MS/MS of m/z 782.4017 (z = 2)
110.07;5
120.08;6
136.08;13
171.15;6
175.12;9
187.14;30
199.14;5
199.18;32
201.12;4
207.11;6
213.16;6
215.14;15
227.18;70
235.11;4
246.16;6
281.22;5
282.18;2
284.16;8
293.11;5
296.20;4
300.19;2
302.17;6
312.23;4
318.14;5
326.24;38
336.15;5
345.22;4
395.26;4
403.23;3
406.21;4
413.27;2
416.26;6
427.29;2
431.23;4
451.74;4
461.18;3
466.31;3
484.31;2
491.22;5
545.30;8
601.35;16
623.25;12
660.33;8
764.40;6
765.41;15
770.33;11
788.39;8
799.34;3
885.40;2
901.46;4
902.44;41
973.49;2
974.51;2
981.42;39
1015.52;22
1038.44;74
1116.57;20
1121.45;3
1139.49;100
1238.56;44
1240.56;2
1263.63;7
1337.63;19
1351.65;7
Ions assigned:
120.08	immonium F
171.15	int(VV-28)
175.12	y1
199.14	int(VV)
199.18	a2
201.12	int(VT)
213.16	int(LV)
227.18	b2
282.18	int(VVT-18)
300.19	int(VVT)
312.23	int(LVV)
326.24	b3
406.21	y4
491.22	y9^2+
623.25	y6
770.33	y7
981.42	y9
1038.44	y10
1139.49	y11
1238.56	y12
1337.63	y13
Interpretation: ILVVTGPNFGC(cam)GSSR [0.99]
Formula: C67H110N20O21S
Theoretical neutral mass: 1562.7875 Da
Precursor error: +0.9 ppm
Intensity explained: 60%
Cleavages seen: 9 of 14
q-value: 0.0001
Residues the ladder does not order: P7-N8, G10-C11, G12-S14

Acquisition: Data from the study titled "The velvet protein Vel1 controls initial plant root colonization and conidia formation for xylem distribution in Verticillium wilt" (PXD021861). The sample was sourced from Verticillium dahliae JR2. Sample conditions: strain: JR2; material: mycelium; medium: potato dextrose medium; time: 72 h growth; extract: GFP-Trap affinity pull-down. Protein digestion was performed with trypsin. Acquisition instrument: Q Exactive HF. Charge deconvolution was applied to those fragments whose charge was readable.